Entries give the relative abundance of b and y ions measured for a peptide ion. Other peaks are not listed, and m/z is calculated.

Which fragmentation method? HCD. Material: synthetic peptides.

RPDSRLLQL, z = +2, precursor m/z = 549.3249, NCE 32
132.102	0.050 [y1]
254.161	0.210 [b2]
260.160	0.080 [y2]
306.664	0.130 [b5(2+)]
363.206	0.050 [b6(2+)]
369.188	0.750 [b3]
419.748	0.170 [b7(2+)]
456.220	0.030 [b4]
471.274	0.060 [y8(2+)]
483.778	0.300 [b8(2+)]
642.430	0.020 [y5]
729.462	1.000 [y6]
838.489	0.030 [b7]
844.489	0.200 [y7]
941.541	0.620 [y8]

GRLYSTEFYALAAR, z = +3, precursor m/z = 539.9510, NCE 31
246.156	0.053 [y2]
251.161	0.064 [y5(2+)]
317.193	0.287 [y3]
327.214	0.011 [b3]
332.692	0.043 [y6(2+)]
404.203	0.032 [b7(2+)]
406.227	0.021 [y7(2+)]
430.277	0.043 [y4]
477.738	0.043 [b8(2+)]
490.277	0.053 [b4]
501.314	1.000 [y5]
577.309	0.053 [b5]
664.378	0.521 [y6]
678.357	0.096 [b6]
807.400	0.606 [b7]
811.446	0.192 [y7]
940.489	0.021 [y8]
954.468	0.362 [b8]
1117.531	0.138 [b9]

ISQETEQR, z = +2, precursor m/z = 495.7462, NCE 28
175.119	0.050 [y1]
201.123	0.360 [b2]
303.178	0.100 [y2]
395.688	0.340 [y6(2+)]
432.220	0.190 [y3]
439.204	0.240 [y7(2+)]
533.268	0.280 [y4]
662.310	0.580 [y5]
790.369	0.680 [y6]
877.401	1.000 [y7]

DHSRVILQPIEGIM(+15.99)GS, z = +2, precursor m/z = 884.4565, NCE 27
106.050	0.030 [y1]
253.093	0.100 [b2]
310.107	0.310 [y3]
423.191	0.030 [y4]
475.264	0.100 [b8(2+)]
480.212	0.100 [y5]
523.791	0.060 [b9(2+)]
580.333	0.090 [b10(2+)]
609.255	0.120 [y6]
644.854	0.080 [b11(2+)]
673.365	0.260 [b12(2+)]
708.379	0.160 [b6]
729.907	0.080 [b13(2+)]
803.424	0.170 [b14(2+)]
819.392	0.620 [y8]
821.463	0.260 [b7]
831.935	0.080 [b15(2+)]
947.450	0.060 [y9]
949.521	1.000 [b8]
1159.658	0.200 [b10]
1288.701	0.150 [b11]
1345.722	0.050 [b12]
1458.806	0.080 [b13]

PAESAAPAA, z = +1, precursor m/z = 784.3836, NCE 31
169.097	0.600 [b2]
258.145	0.980 [y3]
298.140	1.000 [b3]
329.182	0.350 [y4]
385.172	0.290 [b4]
456.209	0.500 [b5]
527.246	0.820 [b6]
695.336	0.180 [b8]

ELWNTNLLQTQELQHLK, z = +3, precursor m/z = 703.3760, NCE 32
147.113	0.250 [y1]
243.134	0.310 [b2]
260.197	0.290 [y2]
397.256	0.560 [y3]
429.213	0.040 [b3]
498.777	0.080 [y8(2+)]
525.314	0.260 [y4]
562.807	0.090 [y9(2+)]
619.349	0.150 [y10(2+)]
638.398	0.310 [y5]
675.891	0.140 [y11(2+)]
732.912	0.170 [y12(2+)]
758.347	0.060 [b6]
767.441	0.430 [y6]
783.436	0.230 [y13(2+)]
840.457	0.260 [y14(2+)]
871.431	0.070 [b7]
895.500	0.410 [y7]
933.497	0.160 [y15(2+)]
996.547	1.000 [y8]
1124.606	0.690 [y9]
1237.690	0.560 [y10]
1350.774	0.140 [y11]
1464.817	0.070 [y12]

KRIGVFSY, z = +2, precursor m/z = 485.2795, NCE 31
182.081	1.000 [y1]
269.113	0.930 [y2]
285.203	0.090 [b2]
351.227	0.190 [b6(2+)]
394.742	0.230 [b7(2+)]
554.377	0.520 [b5]
701.446	0.890 [b6]
788.478	0.410 [b7]